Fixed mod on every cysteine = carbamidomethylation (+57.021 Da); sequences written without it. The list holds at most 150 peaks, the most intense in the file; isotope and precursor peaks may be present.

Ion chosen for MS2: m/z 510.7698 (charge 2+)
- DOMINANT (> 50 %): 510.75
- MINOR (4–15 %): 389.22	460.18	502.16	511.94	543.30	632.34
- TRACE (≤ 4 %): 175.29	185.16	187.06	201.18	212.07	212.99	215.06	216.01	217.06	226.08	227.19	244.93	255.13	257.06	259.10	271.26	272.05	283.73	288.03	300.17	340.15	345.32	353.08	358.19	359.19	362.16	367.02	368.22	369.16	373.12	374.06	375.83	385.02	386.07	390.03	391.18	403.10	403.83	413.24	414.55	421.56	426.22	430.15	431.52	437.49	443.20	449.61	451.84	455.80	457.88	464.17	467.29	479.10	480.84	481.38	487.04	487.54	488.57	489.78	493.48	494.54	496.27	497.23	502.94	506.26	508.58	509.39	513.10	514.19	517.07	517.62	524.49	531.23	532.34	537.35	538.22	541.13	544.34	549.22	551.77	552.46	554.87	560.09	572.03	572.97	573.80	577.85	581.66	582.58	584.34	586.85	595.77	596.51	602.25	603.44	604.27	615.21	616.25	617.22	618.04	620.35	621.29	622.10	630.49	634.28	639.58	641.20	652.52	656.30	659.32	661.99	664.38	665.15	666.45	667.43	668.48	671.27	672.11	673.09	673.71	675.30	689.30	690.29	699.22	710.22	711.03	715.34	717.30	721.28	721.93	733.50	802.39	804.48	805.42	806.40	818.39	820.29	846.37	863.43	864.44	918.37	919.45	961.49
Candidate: LSSTPTATSR
Est. probability: 0.45
Alternatives: SLVTATSGER (0.45)
Measured neutral mass: 1019.525 Da
Fragment ions (best match):
y1: 175.29
y6: 632.34
y7: 733.50
y8: 820.29
b2: 201.18
b4: 389.22
b9: 846.37
precursor-H2O^2: 502.16
b4 M+1: 390.03

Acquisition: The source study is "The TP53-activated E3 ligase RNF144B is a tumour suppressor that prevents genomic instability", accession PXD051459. The sample under study is from Mus musculus. Recorded for this sample: material: oncogene-expressing (E1A, HRas G12V) mouse embryonic fibroblasts; genotype: Rnf144b knockdown (shRNA); medium: DMEM with 10% FBS. Proteolysis: trypsin. Instrument: Orbitrap Eclipse; fragmentation: HCD. The fragment scans are low resolution (about ±0.5 m/z).